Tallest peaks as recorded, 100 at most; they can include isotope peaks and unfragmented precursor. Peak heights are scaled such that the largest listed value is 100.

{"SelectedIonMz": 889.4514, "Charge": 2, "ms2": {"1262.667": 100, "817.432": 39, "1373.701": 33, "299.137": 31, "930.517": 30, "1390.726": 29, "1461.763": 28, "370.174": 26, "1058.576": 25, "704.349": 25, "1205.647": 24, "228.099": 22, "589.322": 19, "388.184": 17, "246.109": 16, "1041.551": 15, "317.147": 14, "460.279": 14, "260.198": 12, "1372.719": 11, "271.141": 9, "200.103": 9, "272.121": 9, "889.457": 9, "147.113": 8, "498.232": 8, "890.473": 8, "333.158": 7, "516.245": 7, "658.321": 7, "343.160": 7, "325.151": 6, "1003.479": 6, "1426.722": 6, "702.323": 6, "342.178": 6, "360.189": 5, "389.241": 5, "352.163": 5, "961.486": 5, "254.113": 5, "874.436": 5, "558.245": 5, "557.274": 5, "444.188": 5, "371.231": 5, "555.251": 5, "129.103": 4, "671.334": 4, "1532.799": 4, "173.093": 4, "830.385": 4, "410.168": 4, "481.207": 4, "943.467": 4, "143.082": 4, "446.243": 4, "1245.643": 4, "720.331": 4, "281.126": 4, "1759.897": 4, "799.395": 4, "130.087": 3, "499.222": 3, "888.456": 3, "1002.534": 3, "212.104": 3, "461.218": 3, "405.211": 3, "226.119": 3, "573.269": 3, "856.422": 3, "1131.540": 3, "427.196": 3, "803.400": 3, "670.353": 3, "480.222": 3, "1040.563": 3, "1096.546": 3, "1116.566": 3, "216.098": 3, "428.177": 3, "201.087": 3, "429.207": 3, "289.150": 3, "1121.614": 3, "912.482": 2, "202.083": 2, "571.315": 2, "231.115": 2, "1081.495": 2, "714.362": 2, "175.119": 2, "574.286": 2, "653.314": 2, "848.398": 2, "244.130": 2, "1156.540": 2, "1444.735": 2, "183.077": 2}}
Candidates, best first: {"SGTAAQGFQILDEAELK": 0.99}
Mods: none
Precursor error: -0.6 ppm
Intensity explained: 79%
Protein match: Recombination-associated protein RdgC (rdgC, A0ABD0BTH9)
Location: 187-203
Taxon: Enterobacter cloacae
Measured neutral mass: 1776.888 Da
Order not shown by the fragments: S1-T3
Fragment ions: 1262.67 y11, 817.43 y7, 1373.70 y12-NH3, 299.14 b4-H2O, 930.52 y8, 1390.73 y12, 1461.76 y13, 370.17 b5-H2O, 1058.58 y9, 704.35 y6, 1205.65 y10, 228.10 b3-H2O, 589.32 y5, 388.18 b5, 246.11 b3, 1041.55 y9-NH3, 317.15 b4, 460.28 y4, 260.20 y2, 1372.72 y12-H2O, 271.14 internal AAQ, 200.10 internal AQ, 889.46 p++, 147.11 y1, 498.23 b6-H2O, 333.16 internal QGF, 516.25 b6, 702.32 b8-H2O, 360.19 a5, 389.24 y3, 371.23 y3-H2O, 555.25 b7-H2O, 129.10 y1-H2O, 1532.80 y14, 173.09 internal TA, 830.39 b9-H2O, 943.47 b10-H2O, 143.08 internal AA, 446.24 internal GFQI, 1245.64 y11-NH3, 720.33 b8, 130.09 y1-NH3, 461.22 internal QGFQ, 226.12 internal TAA-H2O, 573.27 b7, 1040.56 y9-H2O, 201.09 internal EA, 289.15 a4, 571.32 y5-H2O, 848.40 b9, 244.13 internal TAA, 1444.74 y13-NH3, 183.08 internal EA-H2O

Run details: The origin of the sample is Enterobacter cloacae. Recorded for this sample: strain: ATCC 23355; material: cell lysate; extract: streptavidin enrichment of click-labelled proteins. The protease used was trypsin. Note that the instrument was Q Exactive Plus. Fragment m/z values are singly charged equivalents where a charge could be assigned, and as recorded otherwise.